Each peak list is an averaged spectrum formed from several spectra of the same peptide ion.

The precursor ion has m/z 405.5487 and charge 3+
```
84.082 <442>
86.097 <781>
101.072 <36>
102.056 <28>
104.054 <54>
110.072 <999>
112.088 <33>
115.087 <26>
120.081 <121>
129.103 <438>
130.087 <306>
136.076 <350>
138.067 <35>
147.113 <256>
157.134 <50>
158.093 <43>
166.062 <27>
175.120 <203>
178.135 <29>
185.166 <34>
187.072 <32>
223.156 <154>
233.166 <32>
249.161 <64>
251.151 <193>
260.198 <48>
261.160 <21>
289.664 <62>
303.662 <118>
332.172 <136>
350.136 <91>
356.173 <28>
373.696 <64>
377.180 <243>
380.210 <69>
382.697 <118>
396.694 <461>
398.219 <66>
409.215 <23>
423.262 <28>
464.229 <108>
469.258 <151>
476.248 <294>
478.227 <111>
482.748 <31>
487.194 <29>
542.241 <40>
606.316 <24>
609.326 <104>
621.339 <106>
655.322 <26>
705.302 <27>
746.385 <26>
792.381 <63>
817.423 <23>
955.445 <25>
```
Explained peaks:
- 84.082: Imm-K-NH3
- 86.097: Imm-L/I
- 102.056: Imm-E
- 110.072: Imm-H
- 120.081: Imm-F
- 129.103: y1-H2O
- 130.087: y1-NH3
- 136.076: Imm-Y
- 147.113: y1
- 187.072: int(GE)
- 223.156: a2
- 233.166: int(LF-CO)
- 251.151: b2
- 260.198: y2
- 261.160: int(LF)
- 303.662: b5^2+
- 332.172: b6^2+
- 350.136: int(GEY)
- 356.173: int(FAH)
- 373.696: y6^2+
- 380.210: b3-H2O
- 396.694: b7^2+
- 398.219: b3
- 409.215: y7^2+
- 423.262: y3
- 469.258: b4
- 478.227: b8^2+
- 482.748: y8^2+
- 487.194: int(HGEY)
- 606.316: b5
- 609.326: y5
- 746.385: y6
- 792.381: b7
- 817.423: y7
- 955.445: b8
Potential peptides:
1. HLFAHGEYIK (prob. 0.99)
Mods: none; Chemical formula: C58H83N15O14; Intensity explained: 78%; Bond coverage: 8 of 9; Order taken from the database: H1-L2

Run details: The sample is from Escherichia coli. Fragmentation: HCD.